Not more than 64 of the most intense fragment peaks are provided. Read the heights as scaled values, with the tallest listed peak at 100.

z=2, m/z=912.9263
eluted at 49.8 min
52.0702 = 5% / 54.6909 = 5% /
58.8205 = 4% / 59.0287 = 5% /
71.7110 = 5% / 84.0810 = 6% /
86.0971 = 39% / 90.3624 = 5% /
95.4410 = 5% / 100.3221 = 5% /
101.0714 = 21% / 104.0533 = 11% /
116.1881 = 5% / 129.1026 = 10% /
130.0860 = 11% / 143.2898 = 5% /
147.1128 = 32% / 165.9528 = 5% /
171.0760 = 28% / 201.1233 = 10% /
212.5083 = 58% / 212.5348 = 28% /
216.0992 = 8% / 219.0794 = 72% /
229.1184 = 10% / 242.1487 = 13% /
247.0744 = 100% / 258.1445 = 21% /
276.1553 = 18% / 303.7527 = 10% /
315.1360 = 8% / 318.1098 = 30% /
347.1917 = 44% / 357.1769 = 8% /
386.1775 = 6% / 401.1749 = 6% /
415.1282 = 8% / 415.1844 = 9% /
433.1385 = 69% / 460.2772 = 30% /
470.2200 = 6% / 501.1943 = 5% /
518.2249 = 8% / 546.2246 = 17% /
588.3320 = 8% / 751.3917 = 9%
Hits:
* DMADLQSQGQYQLAEK - confident, 99%
Modified residues: none
Calculated monoisotopic mass: 1823.8360 Da
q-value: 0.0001
From protein: Threonine synthase (R53137_KAKDMLNK_00612, A0ABN9YQH5)
Protein positions: 346-361
What each peak is: imm K-NH3 (84.0810); imm L/I (86.0971); imm Q (101.0714); imm M (104.0533); y1-H2O (129.1026); y1-NH3 (130.0860); y1 (147.1128); internal-DL-CO (201.1233); internal-QS (216.0992); a2 (219.0794); internal-DL (229.1184); internal-LQ (242.1487); b2 (247.0744); y2-H2O (258.1445); y2 (276.1553); b3 (318.1098); y3 (347.1917); internal-DLQ (357.1769); internal-QSQG (401.1749); b4-H2O (415.1282); b4 (433.1385); y4 (460.2772); a5 (518.2249); b5 (546.2246); y5 (588.3320); y6 (751.3917)

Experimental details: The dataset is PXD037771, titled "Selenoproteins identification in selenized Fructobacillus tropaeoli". Sample origin: Fructobacillus tropaeoli. Recorded for this sample: strain: CRL 2034; material: cell-free extract; medium: MRSf; time: 24 h growth; extract: size-exclusion chromatography selenium peak fraction, trypsin digest. The protease here was trypsin. Instrument = Q Exactive HF; fragmentation = HCD.